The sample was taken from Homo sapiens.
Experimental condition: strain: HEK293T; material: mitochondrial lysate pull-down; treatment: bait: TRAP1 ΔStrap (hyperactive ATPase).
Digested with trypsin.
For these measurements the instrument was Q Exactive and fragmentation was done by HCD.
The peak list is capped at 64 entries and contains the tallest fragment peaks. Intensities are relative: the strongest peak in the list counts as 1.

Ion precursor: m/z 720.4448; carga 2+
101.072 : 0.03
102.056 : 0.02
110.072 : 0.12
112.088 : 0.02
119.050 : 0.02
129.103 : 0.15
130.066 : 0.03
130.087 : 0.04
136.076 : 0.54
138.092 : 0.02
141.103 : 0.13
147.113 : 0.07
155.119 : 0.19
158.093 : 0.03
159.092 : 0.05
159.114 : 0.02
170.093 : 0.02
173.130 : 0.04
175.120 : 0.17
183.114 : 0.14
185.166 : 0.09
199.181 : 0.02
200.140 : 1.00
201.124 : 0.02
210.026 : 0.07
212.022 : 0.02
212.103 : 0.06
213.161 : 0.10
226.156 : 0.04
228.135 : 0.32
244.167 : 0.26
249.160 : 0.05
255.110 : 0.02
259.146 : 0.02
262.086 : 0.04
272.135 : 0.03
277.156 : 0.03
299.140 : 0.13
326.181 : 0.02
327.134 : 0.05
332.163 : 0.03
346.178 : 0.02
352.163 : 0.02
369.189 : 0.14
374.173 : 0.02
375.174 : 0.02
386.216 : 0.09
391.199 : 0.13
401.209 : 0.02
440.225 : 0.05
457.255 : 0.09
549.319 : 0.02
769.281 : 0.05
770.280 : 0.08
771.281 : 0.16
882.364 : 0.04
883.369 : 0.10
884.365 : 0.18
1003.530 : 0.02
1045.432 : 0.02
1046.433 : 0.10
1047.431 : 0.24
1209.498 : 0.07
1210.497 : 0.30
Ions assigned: 147.113 y1 +K, 244.167 y2 +P, 213.161 b2 +VL, 129.103 y1-H2O, 130.087 y1-NH3, 226.156 y2-H2O, 549.319 y10-NH3^2, 185.166 a2, 101.072 imm Q
Putative IDs: {"VLIQTKATDILPK": "90%"}
Theoretical neutral mass: 1438.8759 Da
Matched intensity: 13%
Backbone bonds with an ion: 3 of 12
Neutral mass: 1438.875 Da
Residues whose order the peaks leave open: V1-L2, I3-L11